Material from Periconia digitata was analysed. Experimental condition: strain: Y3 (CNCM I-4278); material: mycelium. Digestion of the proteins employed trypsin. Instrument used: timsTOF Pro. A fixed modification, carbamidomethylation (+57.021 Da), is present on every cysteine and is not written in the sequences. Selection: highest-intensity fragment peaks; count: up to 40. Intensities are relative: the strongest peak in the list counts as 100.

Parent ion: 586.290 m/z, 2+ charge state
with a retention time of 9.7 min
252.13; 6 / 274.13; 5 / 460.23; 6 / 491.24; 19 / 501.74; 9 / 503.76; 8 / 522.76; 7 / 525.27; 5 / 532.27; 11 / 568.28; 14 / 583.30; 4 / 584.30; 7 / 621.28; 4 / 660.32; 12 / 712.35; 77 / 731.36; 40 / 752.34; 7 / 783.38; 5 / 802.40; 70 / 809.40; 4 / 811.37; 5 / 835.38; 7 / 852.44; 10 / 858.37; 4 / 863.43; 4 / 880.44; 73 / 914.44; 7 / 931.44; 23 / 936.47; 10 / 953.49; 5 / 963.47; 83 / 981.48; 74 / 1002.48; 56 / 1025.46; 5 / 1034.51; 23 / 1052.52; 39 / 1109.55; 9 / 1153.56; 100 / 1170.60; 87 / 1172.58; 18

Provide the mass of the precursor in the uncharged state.
1170.565 Da, from (m/z − 1.00728) × 2.

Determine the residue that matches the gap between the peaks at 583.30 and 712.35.
A difference of 129.05 is observed; it matches glutamate (E), residue mass 129.04.

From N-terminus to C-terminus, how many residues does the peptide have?
Number of residues: 11.

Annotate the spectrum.
460.23	y5+
583.30	b5+
712.35	b6+ +E
809.40	b7+ +P
880.44	b8+ +A
981.48	b9+ +T
491.24	b9++
1052.52	b10+ +A
963.47	b9-H2O+
1034.51	b10-H2O+
852.44	a8+
953.49	a9+

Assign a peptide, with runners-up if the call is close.
KPVEEEPATAT
Conf.: very strong

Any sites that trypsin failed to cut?
No, none.

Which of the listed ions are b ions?
b5, b6, b7, b8, b9 and b10.